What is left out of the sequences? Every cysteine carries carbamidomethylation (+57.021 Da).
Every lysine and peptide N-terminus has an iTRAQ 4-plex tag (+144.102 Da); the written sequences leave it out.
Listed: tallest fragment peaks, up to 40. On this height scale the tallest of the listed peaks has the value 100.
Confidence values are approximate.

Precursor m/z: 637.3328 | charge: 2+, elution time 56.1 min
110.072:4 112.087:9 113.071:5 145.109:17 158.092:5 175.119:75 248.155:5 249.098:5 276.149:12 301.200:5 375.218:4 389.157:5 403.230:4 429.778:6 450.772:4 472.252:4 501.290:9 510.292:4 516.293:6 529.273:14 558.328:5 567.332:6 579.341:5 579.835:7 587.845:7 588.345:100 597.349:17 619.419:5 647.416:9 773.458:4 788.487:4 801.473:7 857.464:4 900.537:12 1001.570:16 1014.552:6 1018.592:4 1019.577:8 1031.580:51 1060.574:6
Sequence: MVKGS[Phospho]IDR [0.99]
Chemical formula: C45[13C]6H93N14[15N]2O17PS
Theoretical neutral mass: 1272.6505 Da
Error: +0.4 ppm
Explained intensity: 65%
Cleavages seen: 5 of 7
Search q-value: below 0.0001
From protein: AP-3 complex subunit delta-1 (Ap3d1, O54774)
Residues: 5-12
Organism: Mus musculus
Order not shown by the fragments: G4-S5, I6-D7
Peak assignments:
110.072 4 ?
112.087 9 imm R-NH3
113.071 5 ?
145.109 17 intact tag
158.092 5 y1-NH3
175.119 75 y1
248.155 5 a1
249.098 5 ?
276.149 12 b1
301.200 5 ?
375.218 4 b2
389.157 5 ?
403.230 4 y3
429.778 6 ?
450.772 4 y7-H3PO4++
472.252 4 y4-H3PO4
501.290 9 b7-H3PO4++
510.292 4 ?
516.293 6 ?
529.273 14 y5-H3PO4
558.328 5 ?
567.332 6 ?
579.341 5 ?
579.835 7 ?
587.845 7 ?
588.345 100 p-H3PO4++
597.349 17 ?
619.419 5 a3
647.416 9 b3
773.458 4 b5-H3PO4
788.487 4 ?
801.473 7 y6-H3PO4
857.464 4 ?
900.537 12 y7-H3PO4
1001.570 16 b7-H3PO4
1014.552 6 ?
1018.592 4 ?
1019.577 8 ?
1031.580 51 ?
1060.574 6 ?

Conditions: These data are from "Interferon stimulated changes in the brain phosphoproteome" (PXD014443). Origin (species): Mus musculus. Sample conditions: material: primary astrocytes; extract: singly phosphorylated peptides; fraction: 2. Enzyme used for proteolysis: trypsin. These spectra were measured on Q Exactive.